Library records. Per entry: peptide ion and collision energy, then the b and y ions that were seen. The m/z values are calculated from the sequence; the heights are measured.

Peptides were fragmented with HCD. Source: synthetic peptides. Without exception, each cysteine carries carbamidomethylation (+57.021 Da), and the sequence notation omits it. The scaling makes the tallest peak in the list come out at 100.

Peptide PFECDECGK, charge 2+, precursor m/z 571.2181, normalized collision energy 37
147.113	15	y1
204.134	34	y2
245.128	44	b2
364.165	100	y3
374.171	14	b3
384.636	1	y6(2+)
493.208	40	y4
608.234	34	y5
649.229	11	b5
768.265	58	y6
778.271	3	b6
897.308	59	y7
1044.376	65	y8

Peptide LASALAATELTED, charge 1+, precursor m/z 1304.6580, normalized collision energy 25
272.160	4	b3
343.198	13	b4
364.135	7	y3
456.282	20	b5
477.219	7	y4
527.319	47	b6
598.356	55	b7
606.262	6	y5
699.404	39	b8
707.309	15	y6
778.346	23	y7
828.446	100	b9
849.384	16	y8
941.530	80	b10
962.468	6	y9
1042.578	41	b11
1171.620	16	b12

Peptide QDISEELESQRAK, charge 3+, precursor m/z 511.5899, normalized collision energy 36
147.113	20	y1
218.150	6	y2
244.093	13	b2
295.174	11	y5(2+)
359.696	10	y6(2+)
374.251	10	y3
416.238	14	y7(2+)
480.759	12	y8(2+)
502.310	19	y4
545.280	11	y9(2+)
588.796	46	y10(2+)
589.342	100	y5
645.338	9	y11(2+)
693.828	4	b12(2+)
718.384	94	y6
831.468	45	y7
960.511	32	y8
1176.585	10	y10

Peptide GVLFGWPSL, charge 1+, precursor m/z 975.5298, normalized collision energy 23
219.134	3	y2
270.181	4	b3
316.187	31	y3
474.271	9	b5
502.266	12	y4
559.287	4	y5
660.350	100	b6
706.356	7	y6
819.440	4	y7

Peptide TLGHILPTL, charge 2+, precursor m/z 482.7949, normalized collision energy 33
132.102	48	y1
215.139	16	b2
233.150	25	y2
261.655	1	b5(2+)
272.160	1	b3
318.197	6	b6(2+)
330.202	41	y3
347.218	1	y6(2+)
366.724	14	b7(2+)
409.219	53	b4
417.248	1	b8(2+)
443.286	3	y4
522.303	84	b5
635.388	100	b6
732.440	8	b7
750.451	2	y7
833.488	7	b8

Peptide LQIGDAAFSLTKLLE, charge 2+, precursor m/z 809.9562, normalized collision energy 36
148.060	5	y1
242.150	100	b2
261.145	8	y2
355.234	3	b3
374.229	1	y3
412.255	4	b4
502.324	11	y4
527.282	1	b5
603.371	8	y5
623.346	1	b12(2+)
669.357	2	b7
716.455	2	y6
753.414	1	y14(2+)
803.487	7	y7
816.425	1	b8
903.457	1	b9
950.556	2	y8
1016.541	1	b10
1021.593	2	y9
1092.630	1	y10
1207.657	1	y11
1245.684	1	b12
1264.678	3	y12
1358.768	1	b13
1377.762	2	y13

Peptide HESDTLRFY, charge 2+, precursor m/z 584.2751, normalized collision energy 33
182.081	4	y1
267.109	75	b2
329.150	5	y2
342.153	1	b6(2+)
354.141	3	b3
420.204	12	b7(2+)
451.224	1	y7(2+)
469.168	8	b4
485.251	5	y3
493.738	5	b8(2+)
570.215	4	b5
598.335	5	y4
683.299	2	b6
699.382	39	y5
814.409	11	y6
839.401	1	b7
901.441	100	y7
986.469	1	b8
1030.484	73	y8

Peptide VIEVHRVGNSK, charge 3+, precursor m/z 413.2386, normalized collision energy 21
147.113	1	y1
213.160	9	b2
234.145	1	y2
330.693	1	y6(2+)
342.202	2	b3
367.719	1	b6(2+)
399.222	5	y7(2+)
405.209	1	y4
448.757	10	y8(2+)
502.785	1	b9(2+)
504.278	12	y5
513.278	100	y9(2+)
546.301	1	b10(2+)
569.820	35	y10(2+)
660.379	1	y6
797.438	1	y7

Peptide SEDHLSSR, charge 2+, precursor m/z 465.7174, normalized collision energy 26
175.119	10	y1
217.082	23	b2
262.151	5	y2
300.167	56	y5(2+)
332.109	9	b3
349.183	50	y3
357.680	100	y6(2+)
422.201	16	y7(2+)
462.267	56	y4
469.168	28	b4
582.252	19	b5
599.326	24	y5
669.284	5	b6
714.353	47	y6

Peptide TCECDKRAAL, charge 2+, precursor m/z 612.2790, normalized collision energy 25
132.102	1	y1
203.139	2	y2
262.086	46	b2
391.128	20	b3
417.219	3	y7(2+)
430.277	18	y4
475.695	16	b7(2+)
481.740	17	y8(2+)
511.213	17	b8(2+)
546.732	100	b9(2+)
551.159	7	b4
558.372	79	y5
561.755	45	y9(2+)
666.186	49	b5
673.399	11	y6
794.281	3	b6
833.430	29	y7
950.382	2	b7
962.472	55	y8

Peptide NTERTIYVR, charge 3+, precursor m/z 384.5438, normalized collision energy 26
175.119	16	y1
216.098	3	b2
219.129	10	y3(2+)
251.124	1	b4(2+)
274.187	24	y2
275.671	1	y4(2+)
301.648	1	b5(2+)
326.195	1	y5(2+)
358.190	1	b6(2+)
404.245	21	y6(2+)
437.251	100	y3
468.767	66	y7(2+)
489.256	1	b8(2+)
501.242	1	b4
519.291	61	y8(2+)
550.335	5	y4
602.289	4	b5
651.382	4	y5
715.373	1	b6

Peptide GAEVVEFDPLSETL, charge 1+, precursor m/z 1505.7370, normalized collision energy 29
129.066	3	b2
233.150	4	y2
258.108	14	b3
357.177	32	b4
362.192	1	y3
449.224	4	y4
456.245	23	b5
562.308	1	y5
585.288	22	b6
659.361	100	y6
732.356	14	b7
774.388	13	y7
847.383	16	b8
921.456	3	y8
944.436	2	b9
1050.499	2	y9
1057.520	11	b10
1144.552	7	b11
1149.567	2	y10
1248.636	1	y11
1273.595	5	b12
1374.642	3	b13

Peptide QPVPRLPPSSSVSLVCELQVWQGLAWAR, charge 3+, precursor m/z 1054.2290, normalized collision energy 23
175.119	32	y1
246.156	26	y2
432.235	39	y3
503.272	38	y4
673.378	56	y6
772.943	22	b15(2+)
801.437	41	y7
917.480	25	b17(2+)
974.022	12	b18(2+)
987.516	100	y8
1038.051	26	b19(2+)
1086.584	48	y9
1087.586	57	b20(2+)
1214.643	26	y10
1235.631	11	y22(2+)
1244.655	13	b22(2+)
1273.165	11	b23(2+)
1365.226	30	b25(2+)
1456.770	18	y12
1458.266	12	b26(2+)
1616.800	29	y13

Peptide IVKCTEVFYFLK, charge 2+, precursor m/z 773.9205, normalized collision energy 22
147.113	4	y1
213.160	8	b2
260.197	4	y2
341.255	4	b3
407.265	4	y3
501.285	6	b4
570.329	5	y4
644.326	2	b10(2+)
667.844	100	y10(2+)
717.378	18	y11(2+)
717.397	18	y5
731.376	3	b6
816.465	4	y6
830.444	2	b7
945.508	4	y7
977.512	2	b8
1046.556	11	y8
1140.576	2	b9
1206.586	27	y9
1287.644	3	b10
1334.681	10	y10
1400.728	3	b11